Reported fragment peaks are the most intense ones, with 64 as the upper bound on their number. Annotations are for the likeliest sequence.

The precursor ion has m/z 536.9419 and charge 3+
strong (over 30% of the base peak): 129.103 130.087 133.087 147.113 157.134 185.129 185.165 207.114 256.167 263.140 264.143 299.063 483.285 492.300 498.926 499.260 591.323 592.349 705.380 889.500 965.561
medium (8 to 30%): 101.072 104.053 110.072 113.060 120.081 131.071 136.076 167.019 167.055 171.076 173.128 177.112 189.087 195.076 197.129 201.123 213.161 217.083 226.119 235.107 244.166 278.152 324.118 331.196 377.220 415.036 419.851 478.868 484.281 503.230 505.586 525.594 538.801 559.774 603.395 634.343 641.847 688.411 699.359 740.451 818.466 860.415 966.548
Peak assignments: y1+ (147.113), y2+ (278.152), y3+ (377.220), y5+ (603.395), y6+ (740.451), y8+ (965.561), y8++ (483.285), y10++ (591.323), y11++ (641.847), y12++ (699.359), y13+++ (498.926), y1-H2O+ (129.103), y1-NH3+ (130.087), y9-H2O++ (538.801), b2-NH3+ (195.076), Q immonium (101.072), M immonium (104.053), H immonium (110.072), y13+++ isotope (499.260)
Proposed sequence: NPN[Deamidated]TSEPQHLLVMK [95%]
Modified residues: deamidation on N3
Elemental formula: C69H113N19O23S
Error: +3.8 ppm
Explained intensity: 35%
Cleavages seen: 10 of 13
From protein: Sodium/potassium-transporting ATPase subunit alpha-1 (ATP1A1, P05023)
Protein positions: 495-508
Order not shown by the fragments: S5-E6, P7-Q8

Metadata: Origin (species): Homo sapiens. Recorded for this sample: material: colorectal tissue, microdissected cells (FFPE); clinical group: normal mucosa. Digested with trypsin. MS2 fragmentation method: HCD.